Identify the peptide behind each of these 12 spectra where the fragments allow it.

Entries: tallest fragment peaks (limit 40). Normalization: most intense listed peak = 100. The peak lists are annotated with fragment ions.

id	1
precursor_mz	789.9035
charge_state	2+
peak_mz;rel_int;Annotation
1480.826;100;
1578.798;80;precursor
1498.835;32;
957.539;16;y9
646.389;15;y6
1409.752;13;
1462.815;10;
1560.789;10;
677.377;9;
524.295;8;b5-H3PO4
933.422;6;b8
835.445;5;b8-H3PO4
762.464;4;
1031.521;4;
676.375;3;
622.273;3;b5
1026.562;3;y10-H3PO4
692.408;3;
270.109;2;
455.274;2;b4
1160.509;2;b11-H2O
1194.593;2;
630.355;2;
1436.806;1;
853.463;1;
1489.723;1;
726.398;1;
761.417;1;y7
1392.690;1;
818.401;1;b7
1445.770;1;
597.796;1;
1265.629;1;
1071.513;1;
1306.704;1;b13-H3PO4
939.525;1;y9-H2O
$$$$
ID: VAQRS[Phospho]PVDSGTILR
How sure: probable

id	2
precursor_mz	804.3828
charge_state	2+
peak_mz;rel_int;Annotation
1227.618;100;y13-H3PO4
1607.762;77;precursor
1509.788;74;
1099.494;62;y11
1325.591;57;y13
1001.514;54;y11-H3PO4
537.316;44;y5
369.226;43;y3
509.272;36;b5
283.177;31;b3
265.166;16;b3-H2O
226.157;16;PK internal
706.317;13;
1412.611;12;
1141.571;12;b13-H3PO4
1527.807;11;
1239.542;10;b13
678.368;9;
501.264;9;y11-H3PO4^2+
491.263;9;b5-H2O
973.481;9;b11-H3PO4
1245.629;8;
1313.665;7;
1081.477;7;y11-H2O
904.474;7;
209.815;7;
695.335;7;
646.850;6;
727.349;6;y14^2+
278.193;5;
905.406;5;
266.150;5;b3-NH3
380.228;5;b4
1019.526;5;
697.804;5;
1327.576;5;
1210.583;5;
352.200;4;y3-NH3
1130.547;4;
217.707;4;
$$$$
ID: GPKPEPPGSGS[Phospho]PAPPR
How sure: favoured
Also possible: GPKPEPPGS[Phospho]GSPAPPR (outside chance)
The peaks do not settle the modification site.

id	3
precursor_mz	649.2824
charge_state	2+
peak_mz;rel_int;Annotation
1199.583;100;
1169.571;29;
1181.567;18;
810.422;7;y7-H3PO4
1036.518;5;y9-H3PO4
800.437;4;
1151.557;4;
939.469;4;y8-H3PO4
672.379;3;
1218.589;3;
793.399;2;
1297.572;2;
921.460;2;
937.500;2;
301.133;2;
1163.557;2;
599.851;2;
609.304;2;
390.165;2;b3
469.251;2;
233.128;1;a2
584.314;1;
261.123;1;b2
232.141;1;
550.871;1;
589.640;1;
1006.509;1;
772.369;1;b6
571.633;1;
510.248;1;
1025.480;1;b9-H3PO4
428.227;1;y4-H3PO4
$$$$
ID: YPEPERPSS[Phospho]R
How sure: uncertain
Also possible: YPEPERPS[Phospho]SR (uncertain)
The peaks do not settle the modification site.

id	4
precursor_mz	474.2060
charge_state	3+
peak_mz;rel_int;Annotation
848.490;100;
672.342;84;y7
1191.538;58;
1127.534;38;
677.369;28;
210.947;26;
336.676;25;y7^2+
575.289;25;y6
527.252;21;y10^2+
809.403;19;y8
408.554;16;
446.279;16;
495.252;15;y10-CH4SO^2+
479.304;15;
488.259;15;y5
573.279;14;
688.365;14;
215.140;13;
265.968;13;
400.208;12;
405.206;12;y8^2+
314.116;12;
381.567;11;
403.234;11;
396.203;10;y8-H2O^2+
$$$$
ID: ISS[Phospho]PM[Oxidation]HPSAGGQR
How sure: favoured
Also possible: IS[Phospho]SPM[Oxidation]HPSAGGQR (outside chance)
The peaks do not settle the modification site.

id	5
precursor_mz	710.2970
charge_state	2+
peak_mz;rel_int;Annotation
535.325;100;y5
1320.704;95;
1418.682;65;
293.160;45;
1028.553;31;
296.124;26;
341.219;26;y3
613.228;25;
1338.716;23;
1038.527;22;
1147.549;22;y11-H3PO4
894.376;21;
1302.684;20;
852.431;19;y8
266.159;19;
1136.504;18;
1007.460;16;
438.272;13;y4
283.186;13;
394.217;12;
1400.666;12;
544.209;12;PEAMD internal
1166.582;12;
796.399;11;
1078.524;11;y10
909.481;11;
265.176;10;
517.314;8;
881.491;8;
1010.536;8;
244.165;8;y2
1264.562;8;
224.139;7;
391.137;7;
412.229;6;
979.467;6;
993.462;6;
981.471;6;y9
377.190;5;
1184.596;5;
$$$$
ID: SSS[Phospho]PEAMDPPPPK
How sure: favoured
Also possible: SS[Phospho]SPEAMDPPPPK (outside chance); S[Phospho]SSPEAMDPPPPK (outside chance)
The peaks do not settle the modification site.

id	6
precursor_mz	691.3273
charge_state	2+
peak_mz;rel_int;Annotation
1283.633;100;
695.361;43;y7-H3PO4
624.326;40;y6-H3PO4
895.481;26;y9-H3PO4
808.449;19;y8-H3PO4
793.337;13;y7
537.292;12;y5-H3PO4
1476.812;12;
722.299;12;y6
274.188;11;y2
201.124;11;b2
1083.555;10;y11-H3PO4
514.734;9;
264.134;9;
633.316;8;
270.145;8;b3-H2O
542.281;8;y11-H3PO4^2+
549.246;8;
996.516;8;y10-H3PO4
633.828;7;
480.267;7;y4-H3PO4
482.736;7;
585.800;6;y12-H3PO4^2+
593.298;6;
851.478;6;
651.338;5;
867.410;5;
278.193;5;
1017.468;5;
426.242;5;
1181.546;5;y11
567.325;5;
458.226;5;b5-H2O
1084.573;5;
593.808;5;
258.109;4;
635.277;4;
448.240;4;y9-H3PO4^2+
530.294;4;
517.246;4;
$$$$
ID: LSSTSLASGHS[Phospho]VR
How sure: secure

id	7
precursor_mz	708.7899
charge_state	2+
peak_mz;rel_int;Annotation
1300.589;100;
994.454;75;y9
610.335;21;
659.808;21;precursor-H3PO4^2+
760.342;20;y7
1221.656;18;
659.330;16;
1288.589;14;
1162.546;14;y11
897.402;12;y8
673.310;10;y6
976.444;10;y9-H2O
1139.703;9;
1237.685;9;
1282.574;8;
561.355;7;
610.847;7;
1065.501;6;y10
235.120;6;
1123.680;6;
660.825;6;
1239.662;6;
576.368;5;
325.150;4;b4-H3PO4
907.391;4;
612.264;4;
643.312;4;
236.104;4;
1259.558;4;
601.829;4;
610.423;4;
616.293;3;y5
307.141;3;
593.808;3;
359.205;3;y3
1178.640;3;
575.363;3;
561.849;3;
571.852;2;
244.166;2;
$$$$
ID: SS[Phospho]PAPHSGPC[Carbamidomethyl]PSR
How sure: uncertain
Also possible: S[Phospho]SPAPHSGPC[Carbamidomethyl]PSR (outside chance)
The peaks do not settle the modification site.

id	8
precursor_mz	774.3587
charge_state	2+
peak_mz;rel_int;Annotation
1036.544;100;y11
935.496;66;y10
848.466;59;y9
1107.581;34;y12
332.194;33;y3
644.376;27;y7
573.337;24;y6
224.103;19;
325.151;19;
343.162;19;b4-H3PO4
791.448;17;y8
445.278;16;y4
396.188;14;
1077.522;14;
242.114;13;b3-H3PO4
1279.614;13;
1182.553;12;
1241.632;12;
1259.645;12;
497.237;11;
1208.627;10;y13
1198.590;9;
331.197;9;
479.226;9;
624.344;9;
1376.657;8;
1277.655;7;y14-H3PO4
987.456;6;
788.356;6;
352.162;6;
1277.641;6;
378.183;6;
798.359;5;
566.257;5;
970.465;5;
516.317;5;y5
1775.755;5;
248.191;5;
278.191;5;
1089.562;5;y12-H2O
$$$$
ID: ATS[Phospho]TATSGFAGAIGQK
How sure: favoured
Also possible: AT[Phospho]STATSGFAGAIGQK (outside chance)
The peaks do not settle the modification site.

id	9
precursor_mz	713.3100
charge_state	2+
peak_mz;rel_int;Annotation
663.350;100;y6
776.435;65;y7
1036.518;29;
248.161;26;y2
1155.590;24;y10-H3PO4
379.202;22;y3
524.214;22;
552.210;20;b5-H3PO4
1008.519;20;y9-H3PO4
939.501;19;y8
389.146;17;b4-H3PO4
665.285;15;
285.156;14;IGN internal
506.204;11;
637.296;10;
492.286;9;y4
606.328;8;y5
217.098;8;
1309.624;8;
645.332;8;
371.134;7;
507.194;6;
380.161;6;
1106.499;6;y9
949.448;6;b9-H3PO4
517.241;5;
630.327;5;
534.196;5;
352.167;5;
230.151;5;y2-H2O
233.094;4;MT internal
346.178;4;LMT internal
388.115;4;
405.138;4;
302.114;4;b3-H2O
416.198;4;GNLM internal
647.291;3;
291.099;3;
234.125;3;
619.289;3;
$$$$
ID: GDFS[Phospho]YIGNLMTK
How sure: secure

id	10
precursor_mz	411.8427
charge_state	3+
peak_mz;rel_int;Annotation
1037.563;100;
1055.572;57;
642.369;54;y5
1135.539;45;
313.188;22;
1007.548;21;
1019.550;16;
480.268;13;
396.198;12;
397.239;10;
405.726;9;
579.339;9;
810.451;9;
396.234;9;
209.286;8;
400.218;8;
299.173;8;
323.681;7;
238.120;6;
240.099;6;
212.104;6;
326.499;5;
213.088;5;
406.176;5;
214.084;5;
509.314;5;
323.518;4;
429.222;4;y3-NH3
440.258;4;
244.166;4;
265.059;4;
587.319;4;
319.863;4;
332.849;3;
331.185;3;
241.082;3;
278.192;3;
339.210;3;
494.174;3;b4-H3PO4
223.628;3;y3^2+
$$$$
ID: S[Phospho]RST[Phospho]PVRDR
How sure: favoured
Also possible: S[Phospho]RS[Phospho]TPVRDR (outside chance); SRS[Phospho]T[Phospho]PVRDR (outside chance)
The peaks do not settle the modification site.

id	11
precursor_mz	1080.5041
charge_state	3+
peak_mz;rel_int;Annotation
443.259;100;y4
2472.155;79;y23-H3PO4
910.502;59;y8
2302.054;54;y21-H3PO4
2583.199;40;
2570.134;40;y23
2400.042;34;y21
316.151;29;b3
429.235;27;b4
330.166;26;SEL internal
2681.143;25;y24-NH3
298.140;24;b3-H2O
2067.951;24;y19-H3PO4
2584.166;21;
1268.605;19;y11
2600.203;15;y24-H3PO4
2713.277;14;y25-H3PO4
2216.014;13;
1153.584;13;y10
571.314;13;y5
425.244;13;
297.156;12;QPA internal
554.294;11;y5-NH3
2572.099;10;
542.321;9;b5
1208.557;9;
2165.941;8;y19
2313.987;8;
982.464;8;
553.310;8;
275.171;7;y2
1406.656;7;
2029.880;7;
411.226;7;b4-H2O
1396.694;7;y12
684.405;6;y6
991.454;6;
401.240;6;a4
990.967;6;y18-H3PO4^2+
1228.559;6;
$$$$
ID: VSELLQGLSFSGDS[Phospho]DVEKDNEPEIQPAQK
How sure: probable
Also possible: VSELLQGLSFS[Phospho]GDSDVEKDNEPEIQPAQK (outside chance)
The peaks do not settle the modification site.

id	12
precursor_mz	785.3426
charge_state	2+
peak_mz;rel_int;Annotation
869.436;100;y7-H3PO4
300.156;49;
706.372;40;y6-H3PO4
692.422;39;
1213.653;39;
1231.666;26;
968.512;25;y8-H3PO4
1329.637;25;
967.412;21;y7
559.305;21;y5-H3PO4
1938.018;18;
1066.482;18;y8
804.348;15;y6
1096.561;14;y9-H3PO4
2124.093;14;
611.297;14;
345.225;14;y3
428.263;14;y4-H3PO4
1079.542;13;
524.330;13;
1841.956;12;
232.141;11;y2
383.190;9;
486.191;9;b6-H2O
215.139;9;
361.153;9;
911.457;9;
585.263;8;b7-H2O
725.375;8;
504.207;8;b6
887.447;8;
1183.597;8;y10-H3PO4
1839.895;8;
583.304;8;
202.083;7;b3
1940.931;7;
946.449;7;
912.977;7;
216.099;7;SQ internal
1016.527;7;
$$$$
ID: SGGSSQVYFMT[Phospho]LGR
How sure: secure

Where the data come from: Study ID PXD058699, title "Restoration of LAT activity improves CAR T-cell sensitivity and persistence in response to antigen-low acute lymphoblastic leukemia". organism=Homo sapiens. Digestion was done with trypsin. Analysis was carried out on Q Exactive HF-X. These are deconvoluted peaks, so an ion of higher charge, the precursor included, can appear at its 1+ m/z.